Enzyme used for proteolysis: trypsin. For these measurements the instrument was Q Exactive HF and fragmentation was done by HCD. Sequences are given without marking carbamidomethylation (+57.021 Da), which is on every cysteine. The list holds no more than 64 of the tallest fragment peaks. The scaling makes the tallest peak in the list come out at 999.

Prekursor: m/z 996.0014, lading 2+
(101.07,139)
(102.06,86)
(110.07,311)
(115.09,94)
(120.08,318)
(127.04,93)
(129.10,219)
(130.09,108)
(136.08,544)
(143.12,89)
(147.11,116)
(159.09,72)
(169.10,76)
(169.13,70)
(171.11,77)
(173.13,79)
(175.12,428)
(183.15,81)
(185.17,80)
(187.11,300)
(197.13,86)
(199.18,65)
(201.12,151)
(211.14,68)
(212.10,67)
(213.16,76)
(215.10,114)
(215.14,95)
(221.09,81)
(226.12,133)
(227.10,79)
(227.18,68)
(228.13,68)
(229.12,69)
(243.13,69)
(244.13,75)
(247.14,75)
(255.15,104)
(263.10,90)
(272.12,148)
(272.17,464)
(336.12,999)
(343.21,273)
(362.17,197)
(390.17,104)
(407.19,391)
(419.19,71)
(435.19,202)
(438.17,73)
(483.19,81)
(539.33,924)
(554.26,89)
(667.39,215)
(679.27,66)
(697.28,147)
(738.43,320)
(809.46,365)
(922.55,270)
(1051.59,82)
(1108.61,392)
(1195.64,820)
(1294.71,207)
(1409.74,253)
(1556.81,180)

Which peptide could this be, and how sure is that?
YGDVFDVSGELAAQPVAPR
Confidence: 0.99

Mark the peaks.
ion	m/z
imm(Q)	101.07
imm(E)	102.06
imm(F)	120.08
imm(Y)	136.08
int. VA-CO	143.12
int. AP	169.10
int. PV-CO	169.13
int. VA	171.11
y(1)	175.12
int. VS	187.11
int. PV	197.13
int. DV	215.10
int. EL-CO	215.14
b(2)	221.09
int. QP	226.12
int. EL	243.13
int. VSG	244.13
int. VF	247.14
y(2)-NH3	255.15
int. FD	263.10
int. GDV	272.12
y(2)	272.17
b(3)	336.12
y(3)	343.21
int. DVF	362.17
a(4)	407.19
int. GDVF	419.19
b(4)	435.19
y(5)	539.33
y(6)	667.39
b(6)-H2O	679.27
b(6)	697.28
y(7)	738.43
y(8)	809.46
y(9)	922.55
y(10)	1051.59
y(11)	1108.61
y(12)	1195.64
y(13)	1294.71
y(14)	1409.74
y(15)	1556.81

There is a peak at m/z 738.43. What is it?
m/z 738.43 is identified as y(7), representing the last 7 residues (AQPVAPR), charge 1+.